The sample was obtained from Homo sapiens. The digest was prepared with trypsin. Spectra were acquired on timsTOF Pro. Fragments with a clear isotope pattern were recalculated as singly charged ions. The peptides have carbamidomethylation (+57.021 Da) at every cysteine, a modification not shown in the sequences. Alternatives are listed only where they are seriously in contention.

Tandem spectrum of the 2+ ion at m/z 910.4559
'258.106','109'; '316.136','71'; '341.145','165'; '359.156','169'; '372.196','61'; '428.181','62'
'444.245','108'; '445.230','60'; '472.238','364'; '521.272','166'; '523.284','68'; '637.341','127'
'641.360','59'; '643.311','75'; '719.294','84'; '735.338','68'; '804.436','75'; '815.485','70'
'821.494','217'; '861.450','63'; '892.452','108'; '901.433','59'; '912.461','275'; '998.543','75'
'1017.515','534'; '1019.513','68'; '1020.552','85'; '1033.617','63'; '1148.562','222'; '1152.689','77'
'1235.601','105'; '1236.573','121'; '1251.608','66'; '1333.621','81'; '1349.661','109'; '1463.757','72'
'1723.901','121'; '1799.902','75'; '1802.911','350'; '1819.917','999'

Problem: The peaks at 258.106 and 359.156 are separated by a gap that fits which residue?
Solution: A gap of 101.050 fits threonine (T), residue mass 101.048.

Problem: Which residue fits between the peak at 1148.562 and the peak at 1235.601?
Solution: The interval measures 87.039 and matches serine (S), residue mass 87.032.

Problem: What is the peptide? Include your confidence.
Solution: EQTLISMPYHVCTLK
Chance of being right: 0.99

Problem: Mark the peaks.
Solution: y8 at 1017.515, b4 at 472.238, y9 at 1148.562, b3 at 359.156, y4 at 521.272, b3-H2O at 341.145, b2 at 258.106, a4 at 444.245, y10 at 1235.601

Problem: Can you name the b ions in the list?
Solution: b2, b3 and b4.

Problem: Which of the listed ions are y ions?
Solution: y4, y8, y9 and y10.

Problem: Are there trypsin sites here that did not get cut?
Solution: No missed sites.